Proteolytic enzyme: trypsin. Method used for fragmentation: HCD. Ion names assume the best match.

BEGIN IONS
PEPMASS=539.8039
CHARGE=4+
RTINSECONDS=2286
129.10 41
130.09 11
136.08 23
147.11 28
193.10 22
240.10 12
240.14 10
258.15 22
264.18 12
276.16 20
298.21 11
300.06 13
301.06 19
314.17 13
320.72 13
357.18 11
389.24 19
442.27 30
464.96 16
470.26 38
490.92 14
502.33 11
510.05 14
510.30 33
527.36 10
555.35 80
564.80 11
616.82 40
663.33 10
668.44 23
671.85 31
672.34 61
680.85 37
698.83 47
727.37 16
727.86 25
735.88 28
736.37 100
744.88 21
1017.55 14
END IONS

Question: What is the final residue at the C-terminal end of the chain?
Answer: K = lysine.

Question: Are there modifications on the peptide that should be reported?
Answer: Yes, it has deamidation on Q12.

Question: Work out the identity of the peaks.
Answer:
- 147.11: y1 +K
- 276.16: y2 +E
- 389.24: y3 +L
- 502.33: y4 +I
- 1017.55: y8
- 616.82: y10^2+ +SQ
- 680.85: y11^2+ +Q
- 744.88: y12^2+ +Q
- 442.27: b4
- 555.35: b5 +L
- 668.44: b6 +I
- 129.10: y1-H2O
- 130.09: y1-NH3
- 258.15: y2-H2O
- 564.80: y9-NH3^2+
- 671.85: y11-H2O^2+
- 672.34: y11-NH3^2+
- 735.88: y12-H2O^2+
- 736.37: y12-NH3^2+
- 527.36: a5
- 298.21: int. ALI
- 314.17: int. EAL

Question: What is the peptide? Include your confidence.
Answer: IKEALIQQSQEQ[Deamidated]KEILEK (confidence 90%); alternatively IKEALIQQSQ[Deamidated]EQKEILEK (confidence 10%)